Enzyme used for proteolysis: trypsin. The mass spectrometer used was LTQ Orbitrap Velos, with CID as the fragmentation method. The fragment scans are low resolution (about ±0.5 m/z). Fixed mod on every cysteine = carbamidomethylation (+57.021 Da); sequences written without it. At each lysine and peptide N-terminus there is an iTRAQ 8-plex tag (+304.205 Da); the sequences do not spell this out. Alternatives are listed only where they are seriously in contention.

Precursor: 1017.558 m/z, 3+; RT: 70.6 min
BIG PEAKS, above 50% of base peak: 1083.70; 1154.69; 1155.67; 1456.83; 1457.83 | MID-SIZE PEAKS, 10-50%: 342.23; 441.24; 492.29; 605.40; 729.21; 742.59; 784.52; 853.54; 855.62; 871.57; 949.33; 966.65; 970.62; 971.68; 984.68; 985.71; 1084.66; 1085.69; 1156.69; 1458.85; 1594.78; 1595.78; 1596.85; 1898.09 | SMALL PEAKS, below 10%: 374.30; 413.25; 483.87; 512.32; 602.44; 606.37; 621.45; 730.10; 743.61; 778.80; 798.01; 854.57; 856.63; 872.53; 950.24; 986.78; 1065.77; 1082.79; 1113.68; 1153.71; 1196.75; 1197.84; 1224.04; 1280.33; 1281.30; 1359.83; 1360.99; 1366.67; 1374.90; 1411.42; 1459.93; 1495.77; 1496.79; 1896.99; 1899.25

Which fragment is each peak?
492.29 [y4] | 605.40 [y5] | 742.59 [y6] | 855.62 [y7] | 970.62 [y8] | 1196.75 [y10] | 1359.83 [y11] | 1456.83 [y12] | 729.21 [y12^2] | 778.80 [y13^2] | 1896.99 [y16] | 949.33 [y16^2] | 621.45 [b4] | 784.52 [b5] | 871.57 [b6] | 1154.69 [b9] | 1366.67 [b11] | 1495.77 [b12] | 1594.78 [b13] | 798.01 [b13^2] | 1224.04 [b20^2] | 1280.33 [b21^2] | 853.54 [b6-H2O] | 966.65 [b7-H2O] | 1083.70 [y9 or b8] | 606.37 [y5 13C] | 743.61 [y6 13C] | 854.57 [b6-H2O 13C] | 856.63 [y7 13C] | 872.53 [b6 13C] | 971.68 [y8 13C] | 1155.67 [b9 13C] | 1197.84 [y10 13C] | 1360.99 [y11 13C] | 1457.83 [y12 13C] | 1496.79 [b12 13C] | 1595.78 [b13 13C]

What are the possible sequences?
{"SGTAYSLVAPDEVPYLLDLHLFLGR": "99%"}